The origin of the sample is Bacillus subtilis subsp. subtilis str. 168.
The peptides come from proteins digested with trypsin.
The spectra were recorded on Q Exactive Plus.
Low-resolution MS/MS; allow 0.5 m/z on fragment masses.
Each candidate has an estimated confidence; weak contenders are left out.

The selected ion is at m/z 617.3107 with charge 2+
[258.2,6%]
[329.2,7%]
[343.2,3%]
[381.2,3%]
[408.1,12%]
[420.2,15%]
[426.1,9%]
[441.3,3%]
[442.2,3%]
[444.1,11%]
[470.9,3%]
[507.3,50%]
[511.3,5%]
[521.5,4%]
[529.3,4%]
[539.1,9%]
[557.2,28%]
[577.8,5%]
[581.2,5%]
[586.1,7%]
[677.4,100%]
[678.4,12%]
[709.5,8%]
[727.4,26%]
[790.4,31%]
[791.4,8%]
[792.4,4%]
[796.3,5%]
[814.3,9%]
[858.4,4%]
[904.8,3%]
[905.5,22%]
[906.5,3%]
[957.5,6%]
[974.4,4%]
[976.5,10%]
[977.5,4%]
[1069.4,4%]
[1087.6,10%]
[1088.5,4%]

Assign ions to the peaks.
258.2 b3
329.2 b4
420.2 y3
426.1 b5-H2O
444.1 b5
507.3 y4
529.3 a6
539.1 b6-H2O
557.2 b6
677.4 y6
678.4 y6 iso1
709.5 b8-H2O
727.4 b8
790.4 y7
791.4 y7 iso1
796.3 b9-H2O
814.3 b9
905.5 y8
906.5 y8 iso1
974.4 b10
976.5 y9
977.5 y9 iso1
1087.6 b11 or y10-H2O

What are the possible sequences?
AGEADIGLSC[+57.0215]LK (confidence 0.99)

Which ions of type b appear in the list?
b3, b4, b5, b6, b8, b9 and b10.

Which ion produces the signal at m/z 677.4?
m/z: 677.4 | Ion: y6 | Description: the last 6 residues (GLSCLK), charge 1+